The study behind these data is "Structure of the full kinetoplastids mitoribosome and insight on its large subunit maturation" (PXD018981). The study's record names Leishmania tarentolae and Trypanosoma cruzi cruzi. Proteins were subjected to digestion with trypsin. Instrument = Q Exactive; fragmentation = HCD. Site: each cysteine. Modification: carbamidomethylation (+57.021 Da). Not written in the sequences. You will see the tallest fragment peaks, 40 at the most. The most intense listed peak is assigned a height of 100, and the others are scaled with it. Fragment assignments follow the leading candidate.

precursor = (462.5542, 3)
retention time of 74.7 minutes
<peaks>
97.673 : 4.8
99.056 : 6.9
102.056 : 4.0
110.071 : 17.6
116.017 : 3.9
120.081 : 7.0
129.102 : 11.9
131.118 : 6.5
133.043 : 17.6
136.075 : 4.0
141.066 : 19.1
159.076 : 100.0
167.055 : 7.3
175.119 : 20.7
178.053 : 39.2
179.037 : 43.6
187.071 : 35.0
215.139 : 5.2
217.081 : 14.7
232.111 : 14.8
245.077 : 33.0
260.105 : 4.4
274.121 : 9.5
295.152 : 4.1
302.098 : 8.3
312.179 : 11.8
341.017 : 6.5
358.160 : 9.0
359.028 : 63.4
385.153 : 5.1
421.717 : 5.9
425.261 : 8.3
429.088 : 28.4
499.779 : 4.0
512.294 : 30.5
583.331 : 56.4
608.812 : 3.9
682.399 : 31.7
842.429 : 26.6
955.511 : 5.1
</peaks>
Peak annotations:
ion	m/z
y1 +R	175.119
y2 +H	312.179
y3 +I	425.261
y4 +S	512.294
y5 +A	583.331
y6 +V	682.399
y7 +C	842.429
y7^2+	421.717
y8 +L	955.511
b2 +DA	187.071
b3 +D	302.098
y2-17	295.152
a2	159.076
internal DE-28	217.081
internal CV-28	232.111
internal DE	245.077
internal CV	260.105
internal LC	274.121
internal DEL	358.160
immonium E	102.056
immonium H	110.071
immonium C(cam)	133.043
Plausible peptides:
1. DADELCVASIHR (0.99)
PTMs: only the fixed ones
Precursor mass error: +0.2 ppm
Share of listed intensity explained: 63%
Bonds covered: 10 of 11
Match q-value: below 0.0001
Taxon: Leishmania tarentolae
Neutral mass: 1384.641 Da
Order not shown by the fragments: D1-A2